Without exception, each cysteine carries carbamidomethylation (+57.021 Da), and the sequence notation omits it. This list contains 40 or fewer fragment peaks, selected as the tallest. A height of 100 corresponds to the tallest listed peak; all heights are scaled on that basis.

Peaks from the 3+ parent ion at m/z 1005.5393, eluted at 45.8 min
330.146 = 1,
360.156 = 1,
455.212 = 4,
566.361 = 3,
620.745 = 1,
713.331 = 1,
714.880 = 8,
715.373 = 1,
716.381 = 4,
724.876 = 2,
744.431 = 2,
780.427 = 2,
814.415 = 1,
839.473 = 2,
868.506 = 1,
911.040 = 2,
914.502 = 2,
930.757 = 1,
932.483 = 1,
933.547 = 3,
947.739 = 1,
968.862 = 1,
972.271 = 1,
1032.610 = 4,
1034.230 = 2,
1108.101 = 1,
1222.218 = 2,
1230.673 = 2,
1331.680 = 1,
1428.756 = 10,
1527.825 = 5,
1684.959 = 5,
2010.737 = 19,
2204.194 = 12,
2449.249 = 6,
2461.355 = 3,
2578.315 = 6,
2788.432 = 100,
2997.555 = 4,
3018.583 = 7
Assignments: 839.473 = y8, 2449.249 = y23, 2578.315 = y24, 2788.432 = y26, 566.361 = b5, 914.502 = y18-18^2+, 455.212 = int(PIED)
Peptide: ILPIEDMPFLADGTHVDVVLNPLGVPSR
Assignment confidence: tentative
Not ruled out: -
Neutral mass: 3013.596 Da

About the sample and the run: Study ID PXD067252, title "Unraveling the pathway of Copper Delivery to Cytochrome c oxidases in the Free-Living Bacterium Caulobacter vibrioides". Origin (species): Caulobacter vibrioides NA1000. Experimental condition: strain: NA1000; material: whole cells. Digestion: trypsin. Data acquired on timsTOF Pro.